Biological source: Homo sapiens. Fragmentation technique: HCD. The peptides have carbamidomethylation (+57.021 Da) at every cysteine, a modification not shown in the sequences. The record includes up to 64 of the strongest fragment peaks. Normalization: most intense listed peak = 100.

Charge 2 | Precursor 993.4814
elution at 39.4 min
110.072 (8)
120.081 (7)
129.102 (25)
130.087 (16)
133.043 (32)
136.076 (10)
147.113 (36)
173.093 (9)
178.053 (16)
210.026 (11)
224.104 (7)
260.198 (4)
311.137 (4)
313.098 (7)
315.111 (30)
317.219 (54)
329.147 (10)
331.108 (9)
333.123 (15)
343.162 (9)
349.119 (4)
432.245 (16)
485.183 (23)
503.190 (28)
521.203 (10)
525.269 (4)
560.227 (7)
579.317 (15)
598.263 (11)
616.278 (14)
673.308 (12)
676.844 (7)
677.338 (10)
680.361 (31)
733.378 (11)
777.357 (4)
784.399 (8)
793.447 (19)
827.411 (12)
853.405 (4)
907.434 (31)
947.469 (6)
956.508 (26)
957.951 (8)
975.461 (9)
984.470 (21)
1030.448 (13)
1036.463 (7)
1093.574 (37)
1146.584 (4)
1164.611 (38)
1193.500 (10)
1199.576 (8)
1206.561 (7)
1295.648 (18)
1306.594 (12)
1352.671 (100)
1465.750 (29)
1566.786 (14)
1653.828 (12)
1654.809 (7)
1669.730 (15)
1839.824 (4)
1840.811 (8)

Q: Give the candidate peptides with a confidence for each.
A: {"ATCSTIGMAHYLTFDGLK": "99%"}

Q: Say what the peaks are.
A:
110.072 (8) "Imm-H"
120.081 (7) "Imm-F"
129.102 (25) "y1-H2O"
130.087 (16) "y1-NH3"
133.043 (32) "Imm-C(cam)"
136.076 (10) "Imm-Y"
147.113 (36) "y1"
173.093 (9) "b2"
178.053 (16) "n/a"
210.026 (11) "n/a"
224.104 (7) "n/a"
260.198 (4) "y2"
311.137 (4) "n/a"
313.098 (7) "n/a"
315.111 (30) "b3-H2O"
317.219 (54) "y3"
329.147 (10) "n/a"
331.108 (9) "internal-TCS-H2O"
333.123 (15) "b3"
343.162 (9) "n/a"
349.119 (4) "internal-TCS"
432.245 (16) "y4"
485.183 (23) "n/a"
503.190 (28) "b5-H2O"
521.203 (10) "b5"
525.269 (4) "internal-YLTF"
560.227 (7) "n/a"
579.317 (15) "y5"
598.263 (11) "n/a"
616.278 (14) "b6-H2O"
673.308 (12) "b7-H2O"
676.844 (7) "y12 2+"
677.338 (10) "n/a"
680.361 (31) "y6"
733.378 (11) "y13 2+"
777.357 (4) "n/a"
784.399 (8) "n/a"
793.447 (19) "y7"
827.411 (12) "y15 2+"
853.405 (4) "n/a"
907.434 (31) "y16 2+"
947.469 (6) "n/a"
956.508 (26) "y8"
957.951 (8) "y17 2+"
975.461 (9) "n/a"
984.470 (21) "precursor-H2O 2+"
1030.448 (13) "b10"
1036.463 (7) "n/a"
1093.574 (37) "y9"
1146.584 (4) "y10-H2O"
1164.611 (38) "y10"
1193.500 (10) "b11"
1199.576 (8) "n/a"
1206.561 (7) "n/a"
1295.648 (18) "y11"
1306.594 (12) "b12"
1352.671 (100) "y12"
1465.750 (29) "y13"
1566.786 (14) "y14"
1653.828 (12) "y15"
1654.809 (7) "n/a"
1669.730 (15) "b15"
1839.824 (4) "b17"
1840.811 (8) "n/a"

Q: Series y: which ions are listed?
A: y1, y2, y3, y4, y5, y6, y7, y8, y9, y10, y11, y12, y13, y14, y15, y16 and y17.